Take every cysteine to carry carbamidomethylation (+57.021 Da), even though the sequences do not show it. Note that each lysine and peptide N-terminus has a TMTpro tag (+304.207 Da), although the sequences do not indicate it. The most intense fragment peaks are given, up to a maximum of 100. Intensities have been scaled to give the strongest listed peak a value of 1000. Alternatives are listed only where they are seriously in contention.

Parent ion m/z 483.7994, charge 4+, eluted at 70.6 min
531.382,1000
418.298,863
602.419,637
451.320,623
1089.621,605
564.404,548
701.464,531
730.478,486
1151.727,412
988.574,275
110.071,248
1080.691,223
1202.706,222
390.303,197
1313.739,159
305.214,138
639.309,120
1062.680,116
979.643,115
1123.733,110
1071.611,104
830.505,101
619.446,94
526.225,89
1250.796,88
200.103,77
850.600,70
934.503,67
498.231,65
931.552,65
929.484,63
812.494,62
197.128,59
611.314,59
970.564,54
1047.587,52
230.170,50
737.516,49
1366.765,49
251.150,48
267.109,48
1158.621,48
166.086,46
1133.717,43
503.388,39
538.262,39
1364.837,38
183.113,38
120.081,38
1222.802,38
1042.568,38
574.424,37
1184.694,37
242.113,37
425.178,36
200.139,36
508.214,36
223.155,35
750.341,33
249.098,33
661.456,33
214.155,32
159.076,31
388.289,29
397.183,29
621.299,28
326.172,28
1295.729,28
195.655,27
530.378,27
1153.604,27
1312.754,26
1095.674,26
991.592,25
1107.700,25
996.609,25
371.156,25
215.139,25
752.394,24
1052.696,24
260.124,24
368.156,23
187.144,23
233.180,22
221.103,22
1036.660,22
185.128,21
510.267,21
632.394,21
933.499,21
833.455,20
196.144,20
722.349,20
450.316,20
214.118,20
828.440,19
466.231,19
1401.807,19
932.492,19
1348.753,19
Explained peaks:
Imm-H	110.07
int TG	159.08
int LA	185.13
int IT-CO	187.14
int IT-H2O	197.13
int AQ	200.10
int IT	215.14
int HL-CO	223.16
int TGT-H2O	242.11
int EH-H2O	249.10
int HL	251.15
int TGT	260.12
int EH	267.11
intact tag	305.21
int TEH	368.16
a(1)	390.30
b(1)	418.30
int GTEH	425.18
y(1)	451.32
a(2)	503.39
b(2)	531.38
y(2)	564.40
a(3)	574.42
b(3)	602.42
y(3)	701.46
b(4)	730.48
y(4)-H2O	812.49
y(4)	830.51
y(5)	931.55
y(6)-H2O	970.56
y(6)	988.57
y(7)-H2O	1071.61
y(7)	1089.62
y(8)-H2O	1184.69
y(8)	1202.71
y(9)-H2O	1312.75
y(9)-NH3	1313.74
y(10)	1401.81
Possible peptides:
#1 ILAQITGTEHLK (confidence 0.99)
Modified residues: only the fixed ones
Molecular formula: C75[13C]14H152N18[15N]4O24
Calculated monoisotopic mass: 1931.1701 Da
Mass error: -0.8 ppm
Protein match: PDZ and LIM domain protein 5 (Pdlim5, Q62920)
Location: 285-296
Order not fixed by the main ion series: none

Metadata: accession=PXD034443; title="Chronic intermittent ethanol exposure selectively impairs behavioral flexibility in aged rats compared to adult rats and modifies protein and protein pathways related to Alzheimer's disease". Organism(s): Rattus norvegicus. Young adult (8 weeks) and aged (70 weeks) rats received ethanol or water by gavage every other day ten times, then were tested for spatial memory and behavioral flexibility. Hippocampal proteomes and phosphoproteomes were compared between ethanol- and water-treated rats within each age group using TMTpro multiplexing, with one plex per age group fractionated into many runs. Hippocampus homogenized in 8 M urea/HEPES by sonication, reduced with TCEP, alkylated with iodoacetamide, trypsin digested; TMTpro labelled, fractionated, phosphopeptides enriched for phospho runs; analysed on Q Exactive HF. Sample conditions: material: hippocampus; time: young adult (8 weeks old at start); tmt mix: ethanol gavage and water gavage rats; fraction: 18. Protease used: trypsin. Instrument for these spectra: Q Exactive HF.